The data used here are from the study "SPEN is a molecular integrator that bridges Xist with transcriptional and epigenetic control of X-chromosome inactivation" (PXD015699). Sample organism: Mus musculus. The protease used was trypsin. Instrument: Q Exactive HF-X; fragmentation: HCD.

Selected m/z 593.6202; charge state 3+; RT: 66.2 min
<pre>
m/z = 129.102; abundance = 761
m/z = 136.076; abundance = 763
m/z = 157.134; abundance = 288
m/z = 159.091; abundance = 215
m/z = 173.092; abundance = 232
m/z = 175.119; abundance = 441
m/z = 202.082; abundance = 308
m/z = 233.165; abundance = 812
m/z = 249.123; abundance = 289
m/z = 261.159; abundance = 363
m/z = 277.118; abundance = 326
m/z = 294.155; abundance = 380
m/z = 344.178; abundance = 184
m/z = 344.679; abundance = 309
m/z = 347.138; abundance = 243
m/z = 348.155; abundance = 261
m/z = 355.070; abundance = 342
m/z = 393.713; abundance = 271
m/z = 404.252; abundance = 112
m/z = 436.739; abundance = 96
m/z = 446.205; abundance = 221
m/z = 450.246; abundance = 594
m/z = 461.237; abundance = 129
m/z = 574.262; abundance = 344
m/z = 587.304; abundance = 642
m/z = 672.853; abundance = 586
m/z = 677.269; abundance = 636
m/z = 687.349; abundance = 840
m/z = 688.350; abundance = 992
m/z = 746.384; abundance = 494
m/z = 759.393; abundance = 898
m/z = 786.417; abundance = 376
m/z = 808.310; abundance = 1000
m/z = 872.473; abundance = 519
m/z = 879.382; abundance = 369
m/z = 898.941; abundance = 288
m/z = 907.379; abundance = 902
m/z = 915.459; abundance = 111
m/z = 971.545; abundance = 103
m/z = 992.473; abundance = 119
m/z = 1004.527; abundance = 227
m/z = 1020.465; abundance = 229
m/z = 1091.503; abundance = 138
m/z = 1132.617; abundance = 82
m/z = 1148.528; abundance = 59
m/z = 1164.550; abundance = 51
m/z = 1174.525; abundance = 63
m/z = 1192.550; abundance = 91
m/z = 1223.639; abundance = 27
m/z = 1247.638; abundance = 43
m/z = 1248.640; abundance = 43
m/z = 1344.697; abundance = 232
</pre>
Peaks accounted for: y1 175.119; y3 450.246; y4 587.304; y4^2 294.155; y5 688.350; y5^2 344.679; y6 759.393; y7 872.473; y7^2 436.739; y8 971.545; b5 677.269; b6 808.310; b7 907.379; b8 1020.465; b9 1091.503; b10 1192.550; y10-H2O 1247.638; b10-H2O 1174.525; a7 879.382; a8 992.473; a10 1164.550; AT internal 173.092; Imm-Y 136.076; y10-H2O M+1 1248.640
Assignment: [-17.0265]-QMRDYMVLATHFQR (confidence 99%)
Formula: C78H119N23O21S2 | Calculated monoisotopic mass: 1777.8392 Da | Mass error: -0.3 ppm | Matched intensity: 52% | Bond coverage: 8 of 13 | Observed mass: 1777.839 Da